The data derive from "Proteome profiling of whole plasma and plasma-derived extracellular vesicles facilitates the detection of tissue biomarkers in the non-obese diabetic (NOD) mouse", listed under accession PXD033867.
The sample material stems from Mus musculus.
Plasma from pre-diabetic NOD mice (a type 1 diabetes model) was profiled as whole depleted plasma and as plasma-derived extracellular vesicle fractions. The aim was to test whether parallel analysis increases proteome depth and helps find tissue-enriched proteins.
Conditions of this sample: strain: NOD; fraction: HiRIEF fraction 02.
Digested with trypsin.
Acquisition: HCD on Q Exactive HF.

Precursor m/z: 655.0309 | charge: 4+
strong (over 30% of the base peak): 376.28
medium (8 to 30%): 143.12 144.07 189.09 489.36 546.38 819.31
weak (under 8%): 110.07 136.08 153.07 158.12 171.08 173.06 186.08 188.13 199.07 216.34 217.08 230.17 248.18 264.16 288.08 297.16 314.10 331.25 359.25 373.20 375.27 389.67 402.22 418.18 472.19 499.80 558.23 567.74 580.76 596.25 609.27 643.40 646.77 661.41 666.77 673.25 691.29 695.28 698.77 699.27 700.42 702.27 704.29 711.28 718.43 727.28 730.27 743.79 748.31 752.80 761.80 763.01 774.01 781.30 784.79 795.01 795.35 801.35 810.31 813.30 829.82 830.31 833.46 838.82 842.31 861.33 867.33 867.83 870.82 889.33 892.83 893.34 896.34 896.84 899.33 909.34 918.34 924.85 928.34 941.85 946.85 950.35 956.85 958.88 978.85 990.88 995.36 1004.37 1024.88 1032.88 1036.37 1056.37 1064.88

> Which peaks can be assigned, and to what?
173.06 [int(DG)], 189.09 [int(TD-CO)], 199.07 [int(TD-H2O)], 217.08 [int(TD)], 230.17 [intact tag], 288.08 [int(DGD)], 359.25 [y1-NH3], 376.28 [y1], 489.36 [y2], 546.38 [y3], 643.40 [y4-H2O], 646.77 [b11^2+], 661.41 [y4], 695.28 [b12-H2O^2+], 700.42 [y5-H2O], 704.29 [b12^2+], 718.43 [y5], 752.80 [b13-H2O^2+], 761.80 [b13^2+], 810.31 [b14-H2O^2+], 819.31 [b14^2+], 833.46 [y6], 892.83 [b15^2+], 893.34 [b15^2+ M+1], 950.35 [b16^2+], 978.85 [b17^2+], 1036.37 [b18^2+], 1056.37 [b19-NH3^2+], 1064.88 [b19^2+]

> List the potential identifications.
[+229.1629]-DTDGDGRGDACDDDM[+15.9949]DGDGIK[+229.1629]
Probability: 0.99
Alternatives: n/a

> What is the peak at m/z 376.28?
The signal at m/z 376.28 is annotated y1: the last residue (K), charge 1+.

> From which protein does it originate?
Thrombospondin-4 (Thbs4, Q9Z1T2), residues 558 to 578.

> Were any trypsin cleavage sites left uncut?
1; cleavage was missed after R7.